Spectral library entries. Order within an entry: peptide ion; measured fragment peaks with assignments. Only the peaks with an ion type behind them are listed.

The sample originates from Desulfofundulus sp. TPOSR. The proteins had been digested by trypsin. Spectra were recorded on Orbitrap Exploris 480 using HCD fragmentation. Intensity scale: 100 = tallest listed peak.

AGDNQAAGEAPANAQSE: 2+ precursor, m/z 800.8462
101.072 29 a2
148.062 23 y1
200.104 22 int. QA
235.095 61 y2
283.142 47 int. PAN
345.142 29 y3-18
354.178 42 int. APAN
358.140 21 b4
363.151 16 y3
469.173 23 b5-17
482.241 42 int. PANAQ
486.200 39 b5
540.212 33 b6-17
557.234 23 b6
611.251 40 b7-17
628.270 27 b7
699.304 30 y7-17
716.325 100 y7
769.345 17 y8-18
787.350 32 y8
797.312 23 b9-17
814.326 29 b9
867.358 23 b10-18
868.352 34 b10-17
885.378 49 b10
1053.454 19 b12
How sure: near certain, 99%